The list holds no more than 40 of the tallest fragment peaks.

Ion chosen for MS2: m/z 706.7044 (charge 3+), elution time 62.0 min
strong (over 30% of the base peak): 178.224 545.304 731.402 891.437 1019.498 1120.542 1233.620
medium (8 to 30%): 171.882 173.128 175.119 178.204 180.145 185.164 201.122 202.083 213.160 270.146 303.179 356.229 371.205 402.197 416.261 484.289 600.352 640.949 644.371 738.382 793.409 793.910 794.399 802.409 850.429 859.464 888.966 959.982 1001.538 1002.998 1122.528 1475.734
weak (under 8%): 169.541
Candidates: {"ISSNIQK[GG]ITQC[Carbamidomethyl]SVEIQR": "99%"}
Calculated monoisotopic mass: 2117.0899 Da; Precursor error: +0.7 ppm; Share of listed intensity explained: 70%; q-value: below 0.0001; Source protein: Syntaxin-7 (STX7, O15400); Neutral mass: 2117.091 Da
Interpreted peaks: 173.128 = a2, 175.119 = y1, 201.122 = b2, 202.083 = int(SN), 270.146 = b3-H2O, 303.179 = y2, 356.229 = int(K[GG]I), 371.205 = int(QK[GG]), 402.197 = b4, 416.261 = y3, 484.289 = int(IQK[GG]), 545.304 = y4, 644.371 = y5, 731.402 = y6, 738.382 = y11++, 793.409 = y12-H2O++, 793.910 = y12-NH3++, 802.409 = y12++, 891.437 = y7, 1002.998 = y16++, 1019.498 = y8, 1120.542 = y9, 1233.620 = y10

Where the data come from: The sample under study is from Homo sapiens. The sample: strain: HEK293T; material: cells; extract: K-ε-GG ubiquitin remnant peptide enrichment. Proteins were cut into peptides with trypsin. Acquisition details: instrument Orbitrap Fusion Lumos, fragmentation HCD.